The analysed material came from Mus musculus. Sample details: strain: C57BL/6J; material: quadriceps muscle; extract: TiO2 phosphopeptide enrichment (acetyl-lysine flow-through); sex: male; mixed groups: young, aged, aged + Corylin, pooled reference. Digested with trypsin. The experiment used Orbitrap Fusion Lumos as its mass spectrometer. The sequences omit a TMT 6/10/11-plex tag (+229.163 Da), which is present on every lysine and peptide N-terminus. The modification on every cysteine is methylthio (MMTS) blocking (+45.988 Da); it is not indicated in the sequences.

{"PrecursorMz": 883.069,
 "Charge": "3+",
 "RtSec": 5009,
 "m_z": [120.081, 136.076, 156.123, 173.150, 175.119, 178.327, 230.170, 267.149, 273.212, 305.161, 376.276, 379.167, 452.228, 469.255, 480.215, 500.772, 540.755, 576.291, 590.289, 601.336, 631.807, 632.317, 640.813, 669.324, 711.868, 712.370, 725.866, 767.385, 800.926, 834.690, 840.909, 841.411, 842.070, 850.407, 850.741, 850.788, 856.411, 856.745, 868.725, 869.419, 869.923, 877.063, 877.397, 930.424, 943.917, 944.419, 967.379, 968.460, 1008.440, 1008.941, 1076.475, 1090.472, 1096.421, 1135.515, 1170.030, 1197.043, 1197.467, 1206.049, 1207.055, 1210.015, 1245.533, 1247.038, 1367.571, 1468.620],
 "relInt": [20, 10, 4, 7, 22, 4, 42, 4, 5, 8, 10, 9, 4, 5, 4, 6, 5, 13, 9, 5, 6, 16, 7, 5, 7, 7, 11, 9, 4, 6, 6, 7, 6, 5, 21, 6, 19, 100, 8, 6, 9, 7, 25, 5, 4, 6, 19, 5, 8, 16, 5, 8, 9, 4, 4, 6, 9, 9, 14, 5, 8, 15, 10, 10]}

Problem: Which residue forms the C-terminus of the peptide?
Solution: R, arginine.

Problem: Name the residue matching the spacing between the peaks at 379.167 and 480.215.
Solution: Taking the difference yields 101.048, in agreement with threonine (T), residue mass 101.048.

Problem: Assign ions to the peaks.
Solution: 175.119 -> y1 +R; 469.255 -> y3 +FF; 632.317 -> y4 +Y; 967.379 -> y7 +GCE; 1096.421 -> y8 +E; 1197.467 -> y9 +T; 1367.571 -> y11 +GL; 1468.620 -> y12 +T; 379.167 -> b1 +C; 480.215 -> b2 +T; 540.755 -> b4^2 +Y(+79.97)K; 590.289 -> b5^2 +V; 640.813 -> b6^2 +T; 669.324 -> b7^2 +G; 725.866 -> b8^2 +L; 840.909 -> b10^2 +TE; 869.419 -> b11^2 +G; 943.917 -> b12^2 +C; 1008.440 -> b13^2 +E; 305.161 -> y2-17; 631.807 -> b6-18^2; 767.385 -> b9-18^2; 850.407 -> prec-98^3; 877.063 -> prec-18^3; 877.397 -> prec-17^3; 120.081 -> imm(F); 136.076 -> imm(Y); 230.170 -> tag ion; 841.411 -> b10^2 isotope; 869.923 -> b11^2 isotope; 944.419 -> b12^2 isotope; 1008.941 -> b13^2 isotope

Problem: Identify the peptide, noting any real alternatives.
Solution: CTY(+79.97)KVTGLTEGCEYFFR (high, 99%)

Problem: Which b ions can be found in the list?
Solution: b1, b2, b4, b5, b6, b7, b8, b10, b11, b12 and b13.

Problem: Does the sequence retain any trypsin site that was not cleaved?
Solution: The missed-cleavage count is 1, with no cut after K4.